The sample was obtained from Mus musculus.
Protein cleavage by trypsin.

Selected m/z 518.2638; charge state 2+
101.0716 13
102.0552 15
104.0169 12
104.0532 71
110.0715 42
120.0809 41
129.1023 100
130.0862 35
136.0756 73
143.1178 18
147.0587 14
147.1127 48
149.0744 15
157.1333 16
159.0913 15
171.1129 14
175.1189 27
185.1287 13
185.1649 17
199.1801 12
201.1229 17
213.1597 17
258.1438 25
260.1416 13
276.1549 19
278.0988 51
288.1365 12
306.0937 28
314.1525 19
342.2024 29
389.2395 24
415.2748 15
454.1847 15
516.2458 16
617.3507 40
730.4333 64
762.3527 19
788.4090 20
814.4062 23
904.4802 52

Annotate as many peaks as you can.
147.1127 → y(1)
276.1549 → y(2)
389.2395 → y(3)
617.3507 → y(5)
730.4333 → y(6)
904.4802 → y(7)
306.0937 → b(2)
129.1023 → y(1)-H2O
130.0862 → y(1)-NH3
258.1438 → y(2)-H2O
278.0988 → a(2)
185.1649 → internal LV-CO
213.1597 → internal LV
260.1416 → internal C[Propionamide]L-CO
288.1365 → internal C[Propionamide]L
342.2024 → internal LVE
516.2458 → internal C[Propionamide]LVE
102.0552 → immonium E
104.0532 → immonium M

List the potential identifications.
MC[Propionamide]LVEIEK (strong, 90%)